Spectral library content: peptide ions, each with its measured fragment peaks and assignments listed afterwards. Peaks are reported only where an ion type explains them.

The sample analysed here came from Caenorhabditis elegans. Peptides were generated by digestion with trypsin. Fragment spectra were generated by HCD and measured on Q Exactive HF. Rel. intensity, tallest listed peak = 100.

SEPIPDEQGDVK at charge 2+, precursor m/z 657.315
102.055 / 3 = imm E
129.102 / 10 = y(1)-H2O
147.113 / 4 = y(1)
183.149 / 85 = int PI-CO
189.087 / 21 = a(2)
211.145 / 34 = int PI
217.082 / 27 = b(2)
246.181 / 12 = y(2)
314.135 / 25 = b(3)
427.219 / 4 = b(4)
444.208 / 23 = y(8)++
675.330 / 6 = y(6)
887.411 / 100 = y(8)
Conf.: 99%

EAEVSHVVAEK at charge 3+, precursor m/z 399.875
84.044 / 79 = imm E-H2O
84.081 / 68 = imm K-NH3
102.055 / 95 = a(1)
110.071 / 56 = imm H
129.102 / 100 = y(1)-H2O
130.086 / 46 = y(1)-NH3
147.113 / 34 = y(1)
173.092 / 14 = a(2)
183.076 / 42 = b(2)-H2O
258.145 / 13 = y(2)-H2O
276.156 / 11 = y(2)
324.167 / 12 = int VSH
341.697 / 27 = y(6)++
347.192 / 12 = y(3)
385.213 / 42 = y(7)++
446.258 / 12 = y(4)
490.259 / 29 = y(9)-H2O++
545.325 / 31 = y(5)
Conf.: 99%